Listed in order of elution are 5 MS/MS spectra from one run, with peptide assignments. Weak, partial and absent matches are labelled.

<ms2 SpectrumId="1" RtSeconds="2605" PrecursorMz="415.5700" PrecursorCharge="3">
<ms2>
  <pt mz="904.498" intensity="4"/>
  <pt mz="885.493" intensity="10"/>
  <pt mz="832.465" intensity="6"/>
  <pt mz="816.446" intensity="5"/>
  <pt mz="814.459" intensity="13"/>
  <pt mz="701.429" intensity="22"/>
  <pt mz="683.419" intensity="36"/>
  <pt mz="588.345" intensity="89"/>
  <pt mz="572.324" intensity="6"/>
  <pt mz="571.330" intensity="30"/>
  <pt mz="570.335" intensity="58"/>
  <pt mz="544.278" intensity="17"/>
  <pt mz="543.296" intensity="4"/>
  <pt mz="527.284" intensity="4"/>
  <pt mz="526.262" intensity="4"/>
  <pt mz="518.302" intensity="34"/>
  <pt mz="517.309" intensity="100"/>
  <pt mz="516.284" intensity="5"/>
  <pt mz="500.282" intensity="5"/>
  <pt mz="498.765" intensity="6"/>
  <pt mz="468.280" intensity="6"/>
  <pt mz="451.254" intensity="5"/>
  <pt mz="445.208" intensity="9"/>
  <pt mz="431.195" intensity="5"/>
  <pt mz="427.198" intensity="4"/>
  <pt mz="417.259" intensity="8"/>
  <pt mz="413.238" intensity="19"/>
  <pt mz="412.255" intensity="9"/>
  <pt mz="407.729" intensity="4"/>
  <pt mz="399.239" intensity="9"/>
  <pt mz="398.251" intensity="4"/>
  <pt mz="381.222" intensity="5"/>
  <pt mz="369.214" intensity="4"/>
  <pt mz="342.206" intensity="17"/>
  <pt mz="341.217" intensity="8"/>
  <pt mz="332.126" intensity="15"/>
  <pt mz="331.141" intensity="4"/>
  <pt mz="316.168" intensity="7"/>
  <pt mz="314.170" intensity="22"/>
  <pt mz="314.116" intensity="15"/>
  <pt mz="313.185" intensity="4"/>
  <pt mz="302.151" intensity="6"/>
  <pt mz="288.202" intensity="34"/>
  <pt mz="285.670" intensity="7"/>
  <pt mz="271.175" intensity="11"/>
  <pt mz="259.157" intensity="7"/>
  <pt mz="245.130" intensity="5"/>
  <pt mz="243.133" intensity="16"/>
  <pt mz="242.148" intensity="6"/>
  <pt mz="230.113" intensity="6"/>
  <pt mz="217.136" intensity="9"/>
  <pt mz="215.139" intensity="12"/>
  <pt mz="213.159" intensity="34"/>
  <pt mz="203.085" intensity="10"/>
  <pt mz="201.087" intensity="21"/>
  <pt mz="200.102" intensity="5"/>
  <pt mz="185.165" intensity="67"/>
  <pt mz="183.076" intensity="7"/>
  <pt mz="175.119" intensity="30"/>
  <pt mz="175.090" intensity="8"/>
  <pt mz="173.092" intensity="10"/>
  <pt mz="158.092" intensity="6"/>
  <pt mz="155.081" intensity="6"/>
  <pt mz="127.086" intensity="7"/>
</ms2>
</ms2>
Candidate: VLQ[Deamidated]AMLATQLR (0.80) or VLQAMLATQLR with an M+1 precursor (0.10)
Deamidation and a 13C precursor both add about 1 Da.
Species: Homo sapiens
Marked peaks (top candidate):
m/z 155.081: AT-H2O internal
m/z 158.092: y(1)-NH3
m/z 173.092: AT internal
m/z 175.090: AM-CO internal
m/z 175.119: y(1)
m/z 185.165: a(2)
m/z 201.087: Q[Deamidated]A internal
m/z 203.085: AM internal
m/z 213.159: b(2)
m/z 215.139: LQ[Deamidated]-CO internal
m/z 217.136: ML-CO internal
m/z 230.113: TQ internal
m/z 242.148: QL internal
m/z 243.133: LQ[Deamidated] internal
m/z 245.130: ML internal
m/z 259.157: y(4)^2+
m/z 271.175: y(2)-NH3
m/z 285.670: y(5)-H2O^2+
m/z 288.202: y(2)
m/z 314.170: LQ[Deamidated]A internal
m/z 316.168: AML internal
m/z 332.126: Q[Deamidated]AM internal
m/z 398.251: y(3)-H2O
m/z 407.729: y(7)-H2O^2+
m/z 413.238: b(4)
m/z 445.208: LQ[Deamidated]AM internal
m/z 500.282: y(4)-NH3
m/z 516.284: a(5)
m/z 517.309: y(4)
m/z 544.278: b(5)
m/z 570.335: y(5)-H2O
m/z 588.345: y(5)
m/z 683.419: y(6)-H2O
m/z 701.429: y(6)
m/z 814.459: y(7)-H2O
m/z 832.465: y(7)
m/z 885.493: y(8)-H2O

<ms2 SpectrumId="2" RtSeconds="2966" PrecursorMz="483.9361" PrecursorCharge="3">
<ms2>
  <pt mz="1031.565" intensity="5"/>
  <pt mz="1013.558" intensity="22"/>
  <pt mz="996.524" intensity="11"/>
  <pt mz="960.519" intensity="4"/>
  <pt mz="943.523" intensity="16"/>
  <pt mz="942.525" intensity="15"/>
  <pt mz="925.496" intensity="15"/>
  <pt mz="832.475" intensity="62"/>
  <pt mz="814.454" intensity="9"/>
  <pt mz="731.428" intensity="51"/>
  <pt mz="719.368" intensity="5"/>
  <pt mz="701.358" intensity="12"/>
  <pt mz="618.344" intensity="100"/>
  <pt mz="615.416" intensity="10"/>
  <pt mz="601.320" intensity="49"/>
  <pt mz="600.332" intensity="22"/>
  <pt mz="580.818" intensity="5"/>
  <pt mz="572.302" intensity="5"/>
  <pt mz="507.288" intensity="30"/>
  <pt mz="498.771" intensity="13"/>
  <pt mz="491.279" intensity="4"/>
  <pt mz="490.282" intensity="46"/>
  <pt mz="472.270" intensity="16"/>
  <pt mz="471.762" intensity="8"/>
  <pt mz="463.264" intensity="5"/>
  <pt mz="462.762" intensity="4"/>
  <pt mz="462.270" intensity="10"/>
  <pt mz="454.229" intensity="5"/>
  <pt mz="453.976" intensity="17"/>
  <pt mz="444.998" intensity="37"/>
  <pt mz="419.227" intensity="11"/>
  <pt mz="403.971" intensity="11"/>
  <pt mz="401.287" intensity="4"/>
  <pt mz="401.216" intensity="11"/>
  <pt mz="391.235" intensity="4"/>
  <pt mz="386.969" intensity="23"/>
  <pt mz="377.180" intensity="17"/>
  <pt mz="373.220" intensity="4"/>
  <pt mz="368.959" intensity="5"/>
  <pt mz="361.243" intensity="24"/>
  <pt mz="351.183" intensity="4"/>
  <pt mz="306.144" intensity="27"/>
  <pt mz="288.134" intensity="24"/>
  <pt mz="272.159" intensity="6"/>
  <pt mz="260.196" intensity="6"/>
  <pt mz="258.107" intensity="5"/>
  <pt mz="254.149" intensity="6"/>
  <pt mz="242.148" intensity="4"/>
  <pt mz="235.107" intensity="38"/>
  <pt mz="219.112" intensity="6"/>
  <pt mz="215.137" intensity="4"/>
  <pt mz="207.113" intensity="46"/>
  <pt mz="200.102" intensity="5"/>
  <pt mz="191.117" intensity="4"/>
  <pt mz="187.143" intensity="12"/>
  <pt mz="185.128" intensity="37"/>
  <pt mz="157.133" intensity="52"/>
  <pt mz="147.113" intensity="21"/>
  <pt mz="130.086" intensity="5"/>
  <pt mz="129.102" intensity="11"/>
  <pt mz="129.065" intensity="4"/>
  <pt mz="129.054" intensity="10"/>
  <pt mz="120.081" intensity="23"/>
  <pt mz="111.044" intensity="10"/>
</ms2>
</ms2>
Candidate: LASFAQTLQETLK (0.99)
Chemical formula: C65H108N16O21
Species: Homo sapiens
Marked peaks:
m/z 120.081: imm(F)
m/z 129.102: y(1)-H2O
m/z 130.086: y(1)-NH3
m/z 147.113: y(1)
m/z 157.133: a(2)
m/z 185.128: b(2)
m/z 187.143: TL-CO internal
m/z 191.117: FA-CO internal
m/z 200.102: AQ internal
m/z 207.113: SF-CO internal
m/z 215.137: TL internal
m/z 219.112: FA internal
m/z 235.107: SF internal
m/z 242.148: LQ internal
m/z 254.149: b(3)-H2O
m/z 258.107: QE internal
m/z 260.196: y(2)
m/z 272.159: b(3)
m/z 288.134: ASF-H2O internal
m/z 306.144: ASF internal
m/z 361.243: y(3)
m/z 377.180: ASFA internal
m/z 391.235: a(4)
m/z 401.216: b(4)-H2O
m/z 419.227: b(4)
m/z 471.762: y(8)-H2O^2+
m/z 472.270: y(4)-H2O
m/z 490.282: y(4)
m/z 507.288: y(9)-H2O^2+
m/z 580.818: y(10)-H2O^2+
m/z 600.332: y(5)-H2O
m/z 601.320: y(5)-NH3
m/z 618.344: y(5)
m/z 701.358: b(7)-H2O
m/z 719.368: b(7)
m/z 731.428: y(6)
m/z 832.475: y(7)
m/z 942.525: y(8)-H2O
m/z 943.523: y(8)-H2O 13C
m/z 960.519: b(9)
m/z 1013.558: y(9)-H2O
m/z 1031.565: y(9)

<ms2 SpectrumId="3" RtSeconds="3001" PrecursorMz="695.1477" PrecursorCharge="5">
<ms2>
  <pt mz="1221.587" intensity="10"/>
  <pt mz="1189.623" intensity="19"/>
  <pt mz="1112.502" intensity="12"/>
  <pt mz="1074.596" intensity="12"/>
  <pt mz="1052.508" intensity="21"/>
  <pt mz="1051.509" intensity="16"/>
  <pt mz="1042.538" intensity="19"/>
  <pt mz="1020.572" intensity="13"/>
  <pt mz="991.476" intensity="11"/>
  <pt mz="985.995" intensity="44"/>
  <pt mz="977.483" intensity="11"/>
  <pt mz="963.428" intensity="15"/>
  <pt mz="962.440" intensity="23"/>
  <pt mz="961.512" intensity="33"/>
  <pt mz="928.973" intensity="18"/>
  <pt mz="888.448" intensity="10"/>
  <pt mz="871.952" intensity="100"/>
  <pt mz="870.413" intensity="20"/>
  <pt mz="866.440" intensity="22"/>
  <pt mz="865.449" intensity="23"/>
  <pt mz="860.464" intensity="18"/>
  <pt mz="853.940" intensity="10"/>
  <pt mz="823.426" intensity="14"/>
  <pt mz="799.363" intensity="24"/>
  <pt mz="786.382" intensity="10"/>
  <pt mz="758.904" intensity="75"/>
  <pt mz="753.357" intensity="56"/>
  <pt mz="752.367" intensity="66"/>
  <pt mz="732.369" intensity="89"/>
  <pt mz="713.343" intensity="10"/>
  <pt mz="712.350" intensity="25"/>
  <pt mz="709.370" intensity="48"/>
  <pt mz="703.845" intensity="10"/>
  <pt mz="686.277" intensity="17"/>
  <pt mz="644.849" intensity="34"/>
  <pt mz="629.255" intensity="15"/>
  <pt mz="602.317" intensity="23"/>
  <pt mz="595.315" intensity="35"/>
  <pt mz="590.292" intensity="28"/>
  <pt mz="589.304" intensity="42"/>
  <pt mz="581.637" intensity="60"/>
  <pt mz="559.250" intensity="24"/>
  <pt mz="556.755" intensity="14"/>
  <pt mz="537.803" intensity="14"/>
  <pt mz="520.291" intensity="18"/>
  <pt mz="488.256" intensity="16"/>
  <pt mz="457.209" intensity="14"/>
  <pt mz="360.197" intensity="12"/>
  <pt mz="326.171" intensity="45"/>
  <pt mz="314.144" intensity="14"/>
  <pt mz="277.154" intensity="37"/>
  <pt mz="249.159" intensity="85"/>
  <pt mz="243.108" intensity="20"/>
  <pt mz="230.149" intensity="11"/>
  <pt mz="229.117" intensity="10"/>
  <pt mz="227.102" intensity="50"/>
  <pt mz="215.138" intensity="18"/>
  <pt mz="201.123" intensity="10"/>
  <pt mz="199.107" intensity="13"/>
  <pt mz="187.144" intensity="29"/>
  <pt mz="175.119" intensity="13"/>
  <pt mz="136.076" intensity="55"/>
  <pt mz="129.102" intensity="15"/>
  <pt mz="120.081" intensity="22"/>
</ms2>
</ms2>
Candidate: YLPEVMGDGLANQINNPEVEVDITKPDMTIR (0.99)
Chemical formula: C150H243N39O51S2
Species: Homo sapiens
Marked peaks:
m/z 136.076: imm(Y)
m/z 175.119: y(1)
m/z 199.107: PE-CO internal
m/z 201.123: EV-CO internal
m/z 227.102: PE internal
m/z 229.117: EV internal
m/z 230.149: TK internal
m/z 243.108: NQ internal
m/z 249.159: a(2)
m/z 277.154: b(2)
m/z 314.144: ANQ internal
m/z 326.171: PEV internal
m/z 457.209: PEVM internal
m/z 520.291: y(4)
m/z 537.803: y(9)^2+
m/z 581.637: y(15)^3+
m/z 595.315: y(10)^2+
m/z 602.317: b(5)
m/z 629.255: PEVMGD internal
m/z 644.849: y(11)^2+
m/z 709.370: y(12)^2+
m/z 732.369: y(6)
m/z 758.904: y(13)^2+
m/z 823.426: y(14)^2+
m/z 860.464: y(7)
m/z 871.952: y(15)^2+
m/z 928.973: y(16)^2+
m/z 961.512: y(8)
m/z 977.483: y(17)-NH3^2+
m/z 985.995: y(17)^2+
m/z 1042.538: y(18)^2+
m/z 1074.596: y(9)
m/z 1189.623: y(10)
Likely co-fragmented peptide: TLQATFPGAFGELYTQNAR (3+), giving b(2) 215.138, y(3) 360.197, y(4) 488.256, y(5) 589.304, y(6) 752.367, y(7) 865.449, y(9) 1051.509

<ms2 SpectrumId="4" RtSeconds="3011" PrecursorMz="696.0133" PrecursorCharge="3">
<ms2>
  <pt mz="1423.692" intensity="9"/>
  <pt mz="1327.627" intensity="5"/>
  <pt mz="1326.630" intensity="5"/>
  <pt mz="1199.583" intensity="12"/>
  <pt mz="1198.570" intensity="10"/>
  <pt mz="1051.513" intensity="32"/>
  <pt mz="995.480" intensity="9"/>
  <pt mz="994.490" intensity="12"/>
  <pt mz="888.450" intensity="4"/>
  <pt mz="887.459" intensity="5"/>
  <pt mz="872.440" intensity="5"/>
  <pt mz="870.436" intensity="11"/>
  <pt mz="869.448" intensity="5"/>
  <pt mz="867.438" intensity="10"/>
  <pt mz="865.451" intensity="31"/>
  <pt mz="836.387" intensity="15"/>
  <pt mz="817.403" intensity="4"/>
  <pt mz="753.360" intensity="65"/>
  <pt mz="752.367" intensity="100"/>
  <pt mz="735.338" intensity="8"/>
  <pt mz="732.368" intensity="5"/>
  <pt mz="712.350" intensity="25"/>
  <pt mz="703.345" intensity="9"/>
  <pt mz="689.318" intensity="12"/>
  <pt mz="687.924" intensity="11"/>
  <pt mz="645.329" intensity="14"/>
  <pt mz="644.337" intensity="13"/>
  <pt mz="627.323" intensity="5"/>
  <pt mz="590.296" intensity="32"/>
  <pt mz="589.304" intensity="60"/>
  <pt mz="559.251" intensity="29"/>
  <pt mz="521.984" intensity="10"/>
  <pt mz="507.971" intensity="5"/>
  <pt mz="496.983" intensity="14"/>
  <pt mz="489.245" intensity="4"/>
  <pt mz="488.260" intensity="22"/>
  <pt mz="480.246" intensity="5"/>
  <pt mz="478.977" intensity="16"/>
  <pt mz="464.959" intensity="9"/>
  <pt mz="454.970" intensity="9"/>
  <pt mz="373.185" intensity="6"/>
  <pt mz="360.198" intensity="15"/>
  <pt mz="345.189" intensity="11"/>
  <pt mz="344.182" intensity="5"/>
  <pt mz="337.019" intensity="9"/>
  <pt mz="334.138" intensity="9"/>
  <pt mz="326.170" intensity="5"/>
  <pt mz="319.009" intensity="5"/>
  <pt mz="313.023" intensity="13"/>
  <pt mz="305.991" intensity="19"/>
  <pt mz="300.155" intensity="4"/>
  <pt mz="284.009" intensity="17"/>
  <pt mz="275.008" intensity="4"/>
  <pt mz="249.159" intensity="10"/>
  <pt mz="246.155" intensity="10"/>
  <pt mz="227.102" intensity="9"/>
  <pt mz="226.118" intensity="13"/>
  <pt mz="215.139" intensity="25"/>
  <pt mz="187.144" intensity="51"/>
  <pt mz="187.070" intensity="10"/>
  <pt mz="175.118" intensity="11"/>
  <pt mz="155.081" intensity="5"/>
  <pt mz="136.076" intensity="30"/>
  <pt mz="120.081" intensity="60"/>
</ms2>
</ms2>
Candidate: TLQ[Deamidated]ATFPGAFGELYTQNAR (0.98)
Chemical formula: C94H140N24O30
Species: Homo sapiens
Marked peaks:
m/z 120.081: imm(F)
m/z 136.076: imm(Y)
m/z 155.081: PG internal
m/z 175.118: y(1)
m/z 187.070: GE internal
m/z 187.144: a(2)
m/z 215.139: b(2)
m/z 226.118: PGA internal
m/z 246.155: y(2)
m/z 300.155: GEL internal
m/z 326.170: b(3)-H2O
m/z 334.138: FGE internal
m/z 344.182: b(3)
m/z 360.198: y(3)
m/z 373.185: FPGA internal
m/z 488.260: y(4)
m/z 559.251: PGAFGE internal
m/z 589.304: y(5)
m/z 645.329: b(6)-H2O
m/z 703.345: y(13)-H2O^2+
m/z 712.350: y(13)^2+
m/z 735.338: y(6)-NH3
m/z 752.367: y(6)
m/z 817.403: b(8)
m/z 865.451: y(7)
m/z 870.436: b(9)-H2O
m/z 888.450: b(9)
m/z 994.490: y(8)
m/z 1051.513: y(9)
m/z 1326.630: y(12)
m/z 1327.627: y(12) 13C
m/z 1423.692: y(13)

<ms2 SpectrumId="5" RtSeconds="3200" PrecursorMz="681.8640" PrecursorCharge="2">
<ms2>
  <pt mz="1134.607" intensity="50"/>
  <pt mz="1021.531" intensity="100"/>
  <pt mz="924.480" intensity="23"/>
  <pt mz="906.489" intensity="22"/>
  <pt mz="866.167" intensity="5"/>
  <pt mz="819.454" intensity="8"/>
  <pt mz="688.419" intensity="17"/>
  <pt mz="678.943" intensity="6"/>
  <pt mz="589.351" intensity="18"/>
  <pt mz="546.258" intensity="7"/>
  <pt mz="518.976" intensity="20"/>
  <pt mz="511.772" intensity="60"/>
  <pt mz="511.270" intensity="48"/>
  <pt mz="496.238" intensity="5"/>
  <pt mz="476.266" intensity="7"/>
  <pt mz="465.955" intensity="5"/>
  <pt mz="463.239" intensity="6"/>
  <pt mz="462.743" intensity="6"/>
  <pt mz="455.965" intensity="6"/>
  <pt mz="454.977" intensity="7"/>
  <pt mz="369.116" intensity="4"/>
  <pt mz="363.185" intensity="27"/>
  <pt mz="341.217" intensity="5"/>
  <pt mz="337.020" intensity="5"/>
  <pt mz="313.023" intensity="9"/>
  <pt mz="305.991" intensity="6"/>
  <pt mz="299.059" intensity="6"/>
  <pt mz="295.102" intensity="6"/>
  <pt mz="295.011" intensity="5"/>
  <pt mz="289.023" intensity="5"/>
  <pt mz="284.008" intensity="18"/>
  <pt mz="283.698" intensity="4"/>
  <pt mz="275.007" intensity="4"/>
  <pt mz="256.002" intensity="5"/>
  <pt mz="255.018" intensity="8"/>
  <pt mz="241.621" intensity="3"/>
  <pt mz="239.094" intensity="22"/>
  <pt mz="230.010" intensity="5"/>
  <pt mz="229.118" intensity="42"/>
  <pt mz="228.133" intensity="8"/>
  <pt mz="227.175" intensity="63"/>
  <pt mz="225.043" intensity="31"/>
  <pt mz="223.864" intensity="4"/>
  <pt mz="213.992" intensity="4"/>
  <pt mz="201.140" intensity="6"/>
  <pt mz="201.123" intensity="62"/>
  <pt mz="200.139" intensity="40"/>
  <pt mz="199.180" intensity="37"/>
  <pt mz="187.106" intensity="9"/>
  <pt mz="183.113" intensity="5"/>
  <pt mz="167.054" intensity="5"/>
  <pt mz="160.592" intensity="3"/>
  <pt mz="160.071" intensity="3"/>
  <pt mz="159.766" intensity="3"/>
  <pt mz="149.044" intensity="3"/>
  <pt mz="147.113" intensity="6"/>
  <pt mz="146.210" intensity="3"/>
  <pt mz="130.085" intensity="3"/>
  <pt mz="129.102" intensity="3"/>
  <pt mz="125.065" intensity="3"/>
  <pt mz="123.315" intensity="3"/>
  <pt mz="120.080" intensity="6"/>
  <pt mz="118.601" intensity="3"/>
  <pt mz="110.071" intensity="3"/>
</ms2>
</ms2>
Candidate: N[Deamidated]LLDSMVLITDK (0.95)
Chemical formula: C59H103N13O21S
Species: Homo sapiens
Marked peaks:
m/z 129.102: y(1)-H2O
m/z 130.085: y(1)-NH3
m/z 147.113: y(1)
m/z 199.180: LL-CO internal
m/z 201.123: a(2)
m/z 227.175: LL internal
m/z 229.118: b(2)
m/z 363.185: y(3)
m/z 476.266: y(4)
m/z 511.270: y(9)^2+
m/z 511.772: y(9)^2+ 13C
m/z 589.351: y(5)
m/z 688.419: y(6)
m/z 819.454: y(7)
m/z 906.489: y(8)
m/z 1021.531: y(9)
m/z 1134.607: y(10)

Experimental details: The sample analysed here came from Homo sapiens. Digestion: trypsin. Precursors were fragmented using HCD.